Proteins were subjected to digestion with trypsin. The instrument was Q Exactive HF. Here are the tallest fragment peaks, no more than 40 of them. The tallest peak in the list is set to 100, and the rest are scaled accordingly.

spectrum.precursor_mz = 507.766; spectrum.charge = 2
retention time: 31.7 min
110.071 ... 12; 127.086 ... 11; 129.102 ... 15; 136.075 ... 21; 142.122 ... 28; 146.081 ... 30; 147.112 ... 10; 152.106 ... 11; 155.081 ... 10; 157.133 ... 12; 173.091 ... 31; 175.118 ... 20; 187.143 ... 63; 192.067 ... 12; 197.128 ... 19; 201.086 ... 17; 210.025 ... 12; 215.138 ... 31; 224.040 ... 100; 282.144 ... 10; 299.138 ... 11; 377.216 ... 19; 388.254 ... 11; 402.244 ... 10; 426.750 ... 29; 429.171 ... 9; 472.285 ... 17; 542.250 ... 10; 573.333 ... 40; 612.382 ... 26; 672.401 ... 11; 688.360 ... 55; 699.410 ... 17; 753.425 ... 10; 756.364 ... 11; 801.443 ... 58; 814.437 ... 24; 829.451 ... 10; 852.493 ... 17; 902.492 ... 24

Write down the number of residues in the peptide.
10 residues in total.

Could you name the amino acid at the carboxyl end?
It is arginine (R).

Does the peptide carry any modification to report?
The answer is no.

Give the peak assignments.
  175.118 y1 +R
  402.244 y4 +GGL
  612.382 y6 +PL
  699.410 y7 +S
  814.437 y8 +D
  201.086 b2 +AE
  173.091 a2

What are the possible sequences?
AEDSPLGGLR
Certainty: 99%
Alternative assignments: none found

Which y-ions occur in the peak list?
y1, y4, y6, y7 and y8.

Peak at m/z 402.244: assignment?
m/z 402.244 is assigned as y4, that is, the last 4 residues (GGLR), charge 1+.

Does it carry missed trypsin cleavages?
No site was missed.

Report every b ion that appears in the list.
b2.